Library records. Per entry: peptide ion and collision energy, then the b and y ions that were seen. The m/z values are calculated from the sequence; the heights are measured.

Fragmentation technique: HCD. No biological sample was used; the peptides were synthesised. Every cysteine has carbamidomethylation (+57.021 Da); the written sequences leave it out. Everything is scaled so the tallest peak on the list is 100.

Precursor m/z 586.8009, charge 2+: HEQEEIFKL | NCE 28
132.102 4 y1
260.197 37 y2
267.109 23 b2
383.672 2 b6(2+)
395.167 3 b3
407.265 13 y3
520.349 4 y4
521.254 5 b8(2+)
524.210 7 b4
649.392 3 y5
653.253 34 b5
766.337 87 b6
906.493 16 y7
913.405 100 b7
1035.536 19 y8
1041.500 6 b8

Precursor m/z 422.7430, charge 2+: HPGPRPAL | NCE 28
132.102 2 y1
235.119 33 b2
273.151 1 b5(2+)
277.176 2 y5(2+)
292.140 2 b3
300.192 2 y3
321.677 1 b6(2+)
354.214 55 y7(2+)
357.196 10 b7(2+)
456.293 1 y4
545.294 1 b5
553.346 13 y5
610.367 45 y6
707.420 100 y7

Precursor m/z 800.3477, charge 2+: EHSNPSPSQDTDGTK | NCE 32
147.113 8 y1
248.160 2 y2
267.109 82 b2
305.182 19 y3
354.141 21 b3
420.209 4 y4
468.184 18 b4
521.257 18 y5
566.759 2 y11(2+)
636.284 8 y6
652.269 4 b6
735.826 10 y14(2+)
764.342 2 y7
851.374 8 y8
948.427 61 y9
1035.459 19 y10
1132.512 100 y11
1246.555 23 y12
1333.587 33 y13

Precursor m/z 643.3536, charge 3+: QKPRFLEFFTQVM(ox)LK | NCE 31
147.113 20 y1
260.197 19 y2
368.207 8 y6(2+)
407.232 25 y3
441.741 24 y7(2+)
450.259 4 b7(2+)
506.301 30 y4
515.276 40 y8(2+)
523.793 6 b8(2+)
597.327 3 b9(2+)
634.359 38 y5
647.851 5 b10(2+)
657.383 3 b5
711.880 2 b11(2+)
735.407 86 y6
761.414 3 b12(2+)
787.924 3 y12(2+)
834.932 5 b13(2+)
836.450 100 y13(2+)
882.475 68 y7
899.510 13 b7
900.497 9 y14(2+)
1029.544 44 y8
1046.578 9 b8
1158.586 7 y9

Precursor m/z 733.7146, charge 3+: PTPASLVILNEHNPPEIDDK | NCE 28
147.113 7 y1
199.108 60 b2
262.140 21 y2
296.160 1 b3
367.198 3 b4
377.167 7 y3
407.203 2 y7(2+)
454.230 2 b5
490.251 7 y4
532.754 3 y9(2+)
567.314 4 b6
597.275 2 y10(2+)
654.297 7 y11(2+)
693.872 3 b13(2+)
710.839 9 y12(2+)
716.346 8 y6
767.381 18 y13(2+)
779.466 1 b8
813.399 49 y7
816.915 19 y14(2+)
855.446 2 b16(2+)
873.457 11 y15(2+)
916.973 37 y16(2+)
927.442 12 y8
952.492 15 y17(2+)
1001.018 100 y18(2+)
1051.542 9 y19(2+)
1064.501 5 y9
1193.543 2 y10
1307.586 7 y11
1420.670 6 y12
1533.754 3 y13